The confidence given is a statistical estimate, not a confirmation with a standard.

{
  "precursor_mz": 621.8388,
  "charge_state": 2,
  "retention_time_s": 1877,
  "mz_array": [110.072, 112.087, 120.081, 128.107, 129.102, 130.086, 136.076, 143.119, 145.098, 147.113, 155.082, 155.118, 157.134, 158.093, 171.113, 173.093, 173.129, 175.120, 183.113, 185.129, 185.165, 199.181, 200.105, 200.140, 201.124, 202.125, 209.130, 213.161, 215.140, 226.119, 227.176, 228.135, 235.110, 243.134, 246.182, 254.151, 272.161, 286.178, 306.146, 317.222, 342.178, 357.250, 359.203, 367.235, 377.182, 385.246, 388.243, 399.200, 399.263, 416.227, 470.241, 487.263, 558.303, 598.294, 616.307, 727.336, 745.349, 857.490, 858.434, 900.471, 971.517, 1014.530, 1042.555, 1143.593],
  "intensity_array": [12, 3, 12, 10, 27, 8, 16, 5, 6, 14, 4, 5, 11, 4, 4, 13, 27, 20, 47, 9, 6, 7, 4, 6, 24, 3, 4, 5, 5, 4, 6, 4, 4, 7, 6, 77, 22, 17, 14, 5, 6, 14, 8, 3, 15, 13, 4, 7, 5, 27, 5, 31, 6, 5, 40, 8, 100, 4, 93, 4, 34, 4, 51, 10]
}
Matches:
* VTALIEEAGPSR (0.99)
Mods: none
Formula: C53H91N15O19
Explained intensity: 79%
Measured neutral mass: 1241.663 Da
Annotated peaks: 745.349: y7, 858.434: y8, 254.151: b3-18, 1042.555: y10, 183.113: b2-18, 616.307: y6, 971.517: y9, 487.263: y5, 416.227: y4, 173.129: a2, 201.124: b2, 272.161: b3, 175.120: y1, 286.178: TAL internal, 357.250: a4, 385.246: b4, 173.093: TA internal, 157.134: AL-28 internal, 1143.593: y11, 185.129: AL internal, 727.336: y7-18, 359.203: y3, 199.181: LI-28 internal, 243.134: IE internal, 399.200: y4-17, 227.176: LI internal, 145.098: TA-28 internal, 342.178: y3-17, 399.263: TALI internal, 215.140: IE-28 internal, 470.241: y5-17, 598.294: y6-18, 155.082: GP internal, 158.093: y1-17, 226.119: AGP internal, 112.087: immonium R-17, 367.235: b4-18

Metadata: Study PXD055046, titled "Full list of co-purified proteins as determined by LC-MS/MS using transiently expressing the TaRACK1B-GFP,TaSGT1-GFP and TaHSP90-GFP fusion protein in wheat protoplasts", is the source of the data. The sample under study is from Triticum aestivum. Experimental condition: material: protoplasts; genotype: transient expression of TaSGT1-GFP; treatment: bait TaSGT1-GFP; time: 16 h after transfection; extract: immunoprecipitation eluate. Proteins were digested with trypsin. Fragmentation was carried out by HCD.